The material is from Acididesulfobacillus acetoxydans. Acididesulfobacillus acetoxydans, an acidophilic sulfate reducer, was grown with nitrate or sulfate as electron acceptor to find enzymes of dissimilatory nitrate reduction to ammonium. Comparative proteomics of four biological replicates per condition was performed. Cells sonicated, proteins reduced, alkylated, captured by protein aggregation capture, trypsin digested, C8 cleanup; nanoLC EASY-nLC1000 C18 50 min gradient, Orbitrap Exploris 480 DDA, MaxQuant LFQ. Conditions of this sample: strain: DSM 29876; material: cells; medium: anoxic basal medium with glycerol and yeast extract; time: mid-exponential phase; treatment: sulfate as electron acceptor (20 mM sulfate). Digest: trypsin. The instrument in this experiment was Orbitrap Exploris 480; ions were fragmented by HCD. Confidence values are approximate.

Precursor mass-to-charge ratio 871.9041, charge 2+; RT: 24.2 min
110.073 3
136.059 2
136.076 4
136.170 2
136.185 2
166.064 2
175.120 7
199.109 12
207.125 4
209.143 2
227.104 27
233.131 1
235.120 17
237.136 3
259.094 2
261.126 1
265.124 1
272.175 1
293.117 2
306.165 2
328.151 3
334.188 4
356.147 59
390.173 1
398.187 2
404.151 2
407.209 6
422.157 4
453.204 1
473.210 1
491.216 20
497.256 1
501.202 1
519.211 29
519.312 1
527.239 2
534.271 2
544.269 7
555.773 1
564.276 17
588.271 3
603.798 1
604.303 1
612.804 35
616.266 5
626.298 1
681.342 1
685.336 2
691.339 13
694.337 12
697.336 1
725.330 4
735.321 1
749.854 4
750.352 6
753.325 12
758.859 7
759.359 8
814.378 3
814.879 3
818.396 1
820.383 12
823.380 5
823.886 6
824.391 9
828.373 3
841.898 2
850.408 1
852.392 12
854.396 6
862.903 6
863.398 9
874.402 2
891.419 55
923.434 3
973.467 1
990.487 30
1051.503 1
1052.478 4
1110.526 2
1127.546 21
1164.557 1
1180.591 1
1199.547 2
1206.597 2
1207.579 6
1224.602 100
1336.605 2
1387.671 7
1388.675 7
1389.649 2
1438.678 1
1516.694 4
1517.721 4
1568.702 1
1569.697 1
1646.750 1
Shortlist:
1) PEEYPHVAEFHTMR (99%)
Formula: C78H111N21O23S | Calculated mass: 1741.7882 Da | Mass error: +3.1 ppm | Explained intensity: 93% | Bond coverage: 13 of 13 | Protein: Sulfite reductase (NADPH) (DEACI_0668, A0A8S0W6P1) | Location: 75-88 | Neutral mass: 1741.794 Da
Identified fragments:
* 1224.602 = y10
* 356.147 = b3
* 891.419 = y7
* 612.804 = y10++
* 990.487 = y8
* 519.211 = b4
* 227.104 = b2
* 1127.546 = y9
* 491.216 = a4
* 564.276 = y9++
* 235.120 = internal PH
* 691.339 = y5
* 753.325 = b6
* 852.392 = b7
* 694.337 = y11++
* 199.109 = a2
* 820.383 = y6
* 824.391 = y13++ 2nd isotope
* 863.398 = prec-NH3++
* 759.359 = y12++ isotope
* 175.120 = y1
* 544.269 = y4
* 1388.675 = y11 isotope
* 1387.671 = y11
* 758.859 = y12++
* 407.209 = y3
* 750.352 = y12-NH3++
* 823.886 = y13++ isotope
* 862.903 = prec-H2O++
* 1207.579 = y10-NH3
* 616.266 = b5
* 823.380 = y13++
* 725.330 = a6
* 334.188 = internal PHV
* 422.157 = internal EEY
* 749.854 = y12-H2O++
* 1052.478 = b9
* 136.076 = Y immonium
* 207.125 = internal PH-CO
* 923.434 = b8
* 814.879 = y13-H2O++ isotope
* 814.378 = y13-H2O++
* 110.073 = H immonium
* 237.136 = internal HV
* 588.271 = a5
* 328.151 = a3
* 259.094 = internal EE
* 1206.597 = y10-H2O
* 293.117 = internal EY
* 1199.547 = b10
* 534.271 = internal PHVAE
* 685.336 = y11-H2O++
* 404.151 = internal EEY-H2O
* 527.239 = y4-NH3
* 209.143 = internal HV-CO
* 306.165 = y2
* 1336.605 = b11
* 1110.526 = y9-NH3
* 398.187 = internal YPH
* 681.342 = internal PHVAEF
* 1569.697 = b13 isotope
* 501.202 = b4-H2O
* 604.303 = y10-H2O++ isotope
* 735.321 = b6-H2O
* 973.467 = y8-NH3
* 603.798 = y10-H2O++
* 233.131 = internal YP-CO
* 261.126 = internal YP
* 497.256 = internal YPHV
* 1568.702 = b13